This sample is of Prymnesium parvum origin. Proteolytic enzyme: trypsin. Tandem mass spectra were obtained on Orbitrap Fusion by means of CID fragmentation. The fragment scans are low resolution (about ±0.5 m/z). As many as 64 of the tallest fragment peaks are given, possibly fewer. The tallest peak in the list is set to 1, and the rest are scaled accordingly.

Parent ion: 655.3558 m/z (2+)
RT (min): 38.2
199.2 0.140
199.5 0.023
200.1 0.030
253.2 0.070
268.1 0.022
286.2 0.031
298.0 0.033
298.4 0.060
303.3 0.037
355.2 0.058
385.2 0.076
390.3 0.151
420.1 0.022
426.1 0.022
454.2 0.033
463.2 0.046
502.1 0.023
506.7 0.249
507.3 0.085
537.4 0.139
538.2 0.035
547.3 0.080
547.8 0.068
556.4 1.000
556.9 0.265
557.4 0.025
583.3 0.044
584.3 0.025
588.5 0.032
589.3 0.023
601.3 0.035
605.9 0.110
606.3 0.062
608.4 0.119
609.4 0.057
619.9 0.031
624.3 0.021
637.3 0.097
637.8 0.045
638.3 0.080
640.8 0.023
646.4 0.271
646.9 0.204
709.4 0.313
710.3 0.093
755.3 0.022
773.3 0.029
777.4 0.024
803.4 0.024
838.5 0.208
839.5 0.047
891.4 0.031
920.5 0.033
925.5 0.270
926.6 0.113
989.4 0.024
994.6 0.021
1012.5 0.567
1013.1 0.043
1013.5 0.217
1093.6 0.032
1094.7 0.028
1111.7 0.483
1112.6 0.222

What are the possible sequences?
VVVSSETAFSKR
Certainty: secure
Other candidates: none

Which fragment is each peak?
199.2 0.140 b2
199.5 0.023 n/a
200.1 0.030 n/a
253.2 0.070 n/a
268.1 0.022 n/a
286.2 0.031 y2-NH3
298.0 0.033 n/a
298.4 0.060 b3
303.3 0.037 y2
355.2 0.058 n/a
385.2 0.076 b4
390.3 0.151 y3
420.1 0.022 n/a
426.1 0.022 n/a
454.2 0.033 n/a
463.2 0.046 n/a
502.1 0.023 n/a
506.7 0.249 y9++
507.3 0.085 n/a
537.4 0.139 y4
538.2 0.035 y4 isotope
547.3 0.080 n/a
547.8 0.068 n/a
556.4 1.000 y10++
556.9 0.265 n/a
557.4 0.025 n/a
583.3 0.044 b6-H2O
584.3 0.025 n/a
588.5 0.032 n/a
589.3 0.023 n/a
601.3 0.035 b6
605.9 0.110 y11++
606.3 0.062 n/a
608.4 0.119 y5
609.4 0.057 y5 isotope
619.9 0.031 n/a
624.3 0.021 n/a
637.3 0.097 n/a
637.8 0.045 n/a
638.3 0.080 n/a
640.8 0.023 n/a
646.4 0.271 p-H2O++
646.9 0.204 n/a
709.4 0.313 y6
710.3 0.093 y6 isotope
755.3 0.022 n/a
773.3 0.029 b8
777.4 0.024 n/a
803.4 0.024 n/a
838.5 0.208 y7
839.5 0.047 y7 isotope
891.4 0.031 n/a
920.5 0.033 b9
925.5 0.270 y8
926.6 0.113 y8 isotope
989.4 0.024 b10-H2O
994.6 0.021 y9-H2O
1012.5 0.567 y9
1013.1 0.043 n/a
1013.5 0.217 n/a
1093.6 0.032 y10-H2O
1094.7 0.028 n/a
1111.7 0.483 y10
1112.6 0.222 y10 isotope

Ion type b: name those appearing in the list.
b2, b3, b4, b6, b8 and b9.

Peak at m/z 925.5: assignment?
The signal at m/z 925.5 is annotated y8: the last 8 residues (SETAFSKR), charge 1+.

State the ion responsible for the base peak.
That peak, m/z 556.4, is y10++: the last 10 residues (VSSETAFSKR), charge 2+.

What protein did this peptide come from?
Large ribosomal subunit protein eL22 (AB1Y20_017734, A0AB34JNE2), residues 67 to 78.